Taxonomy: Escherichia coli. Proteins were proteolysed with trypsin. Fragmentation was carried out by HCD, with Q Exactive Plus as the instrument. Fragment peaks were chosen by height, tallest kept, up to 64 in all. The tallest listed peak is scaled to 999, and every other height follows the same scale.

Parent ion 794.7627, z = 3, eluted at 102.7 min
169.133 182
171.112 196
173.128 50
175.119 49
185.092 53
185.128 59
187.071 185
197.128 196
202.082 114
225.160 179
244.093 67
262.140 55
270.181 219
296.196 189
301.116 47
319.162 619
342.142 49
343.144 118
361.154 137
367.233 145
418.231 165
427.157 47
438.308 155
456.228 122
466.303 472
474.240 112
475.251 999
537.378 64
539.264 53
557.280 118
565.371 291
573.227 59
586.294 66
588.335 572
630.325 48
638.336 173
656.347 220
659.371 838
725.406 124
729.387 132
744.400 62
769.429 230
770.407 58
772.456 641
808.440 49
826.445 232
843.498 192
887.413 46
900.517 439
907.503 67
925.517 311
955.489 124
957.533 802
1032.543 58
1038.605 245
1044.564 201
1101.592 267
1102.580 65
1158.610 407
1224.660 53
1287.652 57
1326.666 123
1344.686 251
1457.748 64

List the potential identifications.
LGVPVVC(cam)TVIGEGGSGGALAIGVGDK (confident, 99%)

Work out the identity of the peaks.
y2 (262.140); y3 (319.162); y4 (418.231); y5 (475.251); y6 (588.335); y7 (659.371); y8 (772.456); y9 (843.498); y10 (900.517); y11 (957.533); y12 (1044.564); y13 (1101.592); y14 (1158.610); y15 (1287.652); y16 (1344.686); y17 (1457.748); y17++ (729.387); b2 (171.112); b3 (270.181); b4 (367.233); b5 (466.303); b6 (565.371); b7 (725.406); b8 (826.445); b9 (925.517); b10 (1038.605); b12 (1224.660); y16-H2O (1326.666); y18-NH3++ (770.407); b8-H2O (808.440); b9-H2O (907.503); a5 (438.308); a6 (537.378); VP-CO internal (169.133); AL internal (185.128); GE internal (187.071); VP internal (197.128); GGS internal (202.082); GEG internal (244.093); VPV internal (296.196); GEGG internal (301.116); VC(cam)T-H2O internal (343.144); VC(cam)T internal (361.154); PVVC(cam) internal (456.228); C(cam)TVI internal (474.240); PVVC(cam)TV internal (656.347)